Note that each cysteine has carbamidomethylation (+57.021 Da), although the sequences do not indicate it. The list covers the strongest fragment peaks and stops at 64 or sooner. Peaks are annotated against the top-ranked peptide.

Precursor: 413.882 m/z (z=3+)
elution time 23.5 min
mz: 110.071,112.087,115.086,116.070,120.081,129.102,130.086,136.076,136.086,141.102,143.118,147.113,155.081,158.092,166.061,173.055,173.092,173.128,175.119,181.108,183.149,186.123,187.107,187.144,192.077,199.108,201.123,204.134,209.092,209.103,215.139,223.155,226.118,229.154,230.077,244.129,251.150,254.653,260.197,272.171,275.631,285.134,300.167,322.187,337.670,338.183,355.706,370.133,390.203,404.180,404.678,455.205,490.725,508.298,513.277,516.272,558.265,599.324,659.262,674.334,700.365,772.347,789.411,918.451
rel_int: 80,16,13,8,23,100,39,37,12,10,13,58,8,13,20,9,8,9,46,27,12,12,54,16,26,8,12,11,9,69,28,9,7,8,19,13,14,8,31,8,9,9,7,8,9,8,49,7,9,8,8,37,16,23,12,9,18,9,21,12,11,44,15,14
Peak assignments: y(1)-18 at 129.102; Imm-H at 110.071; b(2) at 209.103; y(1) at 147.113; y(1)-17 at 130.086; y(2) at 260.197; a(2) at 181.108; b(8)^2 at 490.725; Imm-R-17 at 112.087; y(6) at 789.411; y(7) at 918.451; y(9)^3 at 390.203; y(8)^2 at 516.272; b(3) at 322.187; b(4)^2 at 226.118
Call: AHLEEERDLK
Posterior probability: 99%
Modified residues: none; Calculated monoisotopic mass: 1238.6255 Da; Matched intensity: 38%; Measured neutral mass: 1238.624 Da; Specificity: one end was not made by the enzyme

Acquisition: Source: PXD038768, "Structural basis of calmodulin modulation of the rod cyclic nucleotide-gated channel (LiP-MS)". The origin of the sample is Bos taurus. Limited proteolysis coupled to mass spectrometry (LiP-MS) was used to map structural changes in the rod cyclic nucleotide-gated channel when it binds calmodulin, directly in native bovine rod outer segment membranes. Membrane suspensions were incubated with increasing amounts of calmodulin (0-3 ug) and briefly digested with proteinase K (LiP), or mock-treated with water as trypsin-only controls, in quadruplicates. Sample details: material: rod outer segment membranes. Digestion of the proteins employed trypsin. Spectra were recorded on Orbitrap Exploris 480 using HCD fragmentation.